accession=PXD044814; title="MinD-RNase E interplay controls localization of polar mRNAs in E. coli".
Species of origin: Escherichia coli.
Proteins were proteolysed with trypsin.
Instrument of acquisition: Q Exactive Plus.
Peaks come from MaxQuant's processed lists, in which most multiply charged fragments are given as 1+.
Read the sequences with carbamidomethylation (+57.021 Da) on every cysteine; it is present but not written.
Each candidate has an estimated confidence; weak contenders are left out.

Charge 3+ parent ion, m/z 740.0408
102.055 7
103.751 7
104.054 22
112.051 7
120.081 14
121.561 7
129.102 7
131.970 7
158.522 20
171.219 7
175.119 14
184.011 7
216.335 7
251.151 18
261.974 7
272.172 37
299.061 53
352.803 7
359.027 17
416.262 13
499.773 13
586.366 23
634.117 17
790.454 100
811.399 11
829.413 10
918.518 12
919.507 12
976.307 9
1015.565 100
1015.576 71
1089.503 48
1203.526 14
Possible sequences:
- HLAVSSFSMENPQGFGLLQR - 90%
Modifications: none | Precursor error: +0.2 ppm | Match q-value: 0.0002 | Source protein: Glucans biosynthesis protein G (mdoG, P67556) | Protein positions: 296-315 | Protein's organism: Escherichia coli | Residues whose order the peaks leave open: H1-L2, A3-S8, M9-E10, G14-F15, G16-L17, L18-Q19
Peak annotations: 175.119 -> y1, 416.262 -> y3, 586.366 -> y5, 790.454 -> y7, 918.518 -> y8, 1015.565 -> y9, 251.151 -> b2, 829.413 -> b8, 1089.503 -> b10, 499.773 -> y9-NH3++, 811.399 -> b8-H2O, 102.055 -> imm. E, 104.054 -> imm. M, 120.081 -> imm. F